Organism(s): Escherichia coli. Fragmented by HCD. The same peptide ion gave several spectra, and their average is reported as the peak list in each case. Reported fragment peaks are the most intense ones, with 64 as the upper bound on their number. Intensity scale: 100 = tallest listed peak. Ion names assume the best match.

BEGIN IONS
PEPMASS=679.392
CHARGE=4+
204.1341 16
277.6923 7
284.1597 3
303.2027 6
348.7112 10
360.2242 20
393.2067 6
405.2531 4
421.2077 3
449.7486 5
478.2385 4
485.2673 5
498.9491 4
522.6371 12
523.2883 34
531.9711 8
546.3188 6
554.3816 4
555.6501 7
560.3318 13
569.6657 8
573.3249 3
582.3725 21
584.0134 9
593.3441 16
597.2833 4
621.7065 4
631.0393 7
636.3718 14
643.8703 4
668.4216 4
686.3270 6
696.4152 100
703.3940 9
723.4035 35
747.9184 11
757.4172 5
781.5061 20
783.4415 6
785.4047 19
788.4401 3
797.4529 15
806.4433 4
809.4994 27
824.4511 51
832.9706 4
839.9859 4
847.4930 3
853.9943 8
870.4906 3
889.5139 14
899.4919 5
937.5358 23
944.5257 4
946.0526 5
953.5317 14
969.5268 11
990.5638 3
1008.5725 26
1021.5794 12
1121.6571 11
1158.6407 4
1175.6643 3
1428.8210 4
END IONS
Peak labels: y2 204.1341, y3 303.2027, b7(2+) 348.7112, y4 360.2242, b8(2+) 405.2531, int. SIYG 421.2077, int. PDHK 478.2385, b14(3+) 498.9491, y5 523.2883, b15(3+) 531.9711, a6 554.3816, b16(3+) 569.6657, b6 582.3725, b17(3+) 593.3441, b18(3+) 631.0393, y6 636.3718, b12(2+) 643.8703, a7 668.4216, int. PDHKHA 686.3270, b7 696.4152, b13-H2O(2+) 703.3940, y7 723.4035, b14(2+) 747.9184, a8 781.5061, b15-H2O(2+) 788.4401, b15(2+) 797.4529, y8-H2O 806.4433, b8 809.4994, y8 824.4511, y16(2+) 847.4930, b16(2+) 853.9943, b17(2+) 889.5139, y9 937.5358, y18-H2O(2+) 944.5257, b18(2+) 946.0526, y18(2+) 953.5317, y10-H2O 990.5638, y10 1008.5725, b10 1021.5794, y11 1121.6571, b11 1158.6407, y14 1428.8210
Best candidate: ARIAGINIPDHKHAVIALTSIYGVGK
Chance of being right: 99%
Formula: C123H204N36O33 | Theoretical neutral mass: 2713.5392 Da | Explained intensity: 81% | Bond coverage: 17 of 25 | Protein: Small ribosomal subunit protein uS13 (rpsM, P0A7S9) | Residues: 2-27